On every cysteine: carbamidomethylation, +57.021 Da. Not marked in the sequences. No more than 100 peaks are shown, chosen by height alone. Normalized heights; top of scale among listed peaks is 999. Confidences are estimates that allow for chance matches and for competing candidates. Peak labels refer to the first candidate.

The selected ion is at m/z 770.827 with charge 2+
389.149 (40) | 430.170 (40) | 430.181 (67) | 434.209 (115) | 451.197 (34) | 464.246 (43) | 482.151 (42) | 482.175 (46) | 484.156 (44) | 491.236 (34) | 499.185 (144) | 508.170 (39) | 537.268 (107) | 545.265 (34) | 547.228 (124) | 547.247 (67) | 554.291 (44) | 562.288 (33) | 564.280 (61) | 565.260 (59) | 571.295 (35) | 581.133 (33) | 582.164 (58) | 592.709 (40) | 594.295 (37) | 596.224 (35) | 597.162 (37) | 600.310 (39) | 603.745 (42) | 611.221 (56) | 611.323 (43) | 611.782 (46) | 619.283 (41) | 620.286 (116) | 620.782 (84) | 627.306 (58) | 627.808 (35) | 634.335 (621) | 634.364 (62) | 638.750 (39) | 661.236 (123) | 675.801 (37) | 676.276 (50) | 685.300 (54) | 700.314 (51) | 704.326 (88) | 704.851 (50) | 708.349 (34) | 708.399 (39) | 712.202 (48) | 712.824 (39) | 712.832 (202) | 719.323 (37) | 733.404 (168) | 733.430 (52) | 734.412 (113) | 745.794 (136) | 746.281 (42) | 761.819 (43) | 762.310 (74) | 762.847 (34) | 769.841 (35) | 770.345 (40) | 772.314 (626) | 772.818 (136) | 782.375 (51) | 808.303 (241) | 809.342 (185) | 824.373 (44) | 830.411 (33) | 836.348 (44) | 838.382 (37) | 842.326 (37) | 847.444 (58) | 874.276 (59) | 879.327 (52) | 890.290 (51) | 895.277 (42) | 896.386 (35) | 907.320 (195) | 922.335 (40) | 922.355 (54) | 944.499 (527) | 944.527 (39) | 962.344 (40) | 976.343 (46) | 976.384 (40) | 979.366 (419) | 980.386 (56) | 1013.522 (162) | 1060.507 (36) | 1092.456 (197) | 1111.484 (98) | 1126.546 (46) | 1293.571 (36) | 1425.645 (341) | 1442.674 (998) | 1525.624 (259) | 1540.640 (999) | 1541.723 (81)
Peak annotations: 634.34: y5; 733.40: y6 +V; 847.44: y7 +N; 944.50: y8 +P; 1111.48: y9 +S[Phospho]; 620.29: y10²⁺ +Q; 597.16: b5; 907.32: b8 +PNV; 830.41: y7-NH3; 464.25: y8-NH3²⁺; 1013.52: y9-H3PO4; 547.25: y9-H2O²⁺; 571.30: y10-H3PO4²⁺; 675.80: y11-H2O²⁺; 499.19: b5-H3PO4; 596.22: b6-H3PO4; 809.34: b8-H3PO4; 890.29: b8-NH3; 896.39: b9-H3PO4; 976.34: b9-H2O; 879.33: a8; 761.82: parent-H2O²⁺; 762.31: parent-NH3²⁺; 1540.64: parent; 620.78: y10²⁺ M+1; 734.41: y6 M+1
Hits:
- DGEQS[Phospho]PNVSLMQR	99%
PTMs: phosphorylation on S5 | Chemical formula: C58H98N19O26PS | Matched intensity: 38% | Bond coverage: 6 of 12 | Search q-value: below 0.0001 | Source protein: DDB1- and CUL4-associated factor 6 (DCAF6, Q58WW2) | Position in protein: 332-344 | Stretches of unproven order: D1-E3, S9-R13

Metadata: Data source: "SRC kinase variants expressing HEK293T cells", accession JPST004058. The material is from Homo sapiens. Conditions of this sample: strain: HEK293T; material: cell lysate; extract: TiO2 phosphopeptide enrichment. Protein digestion was performed with trypsin.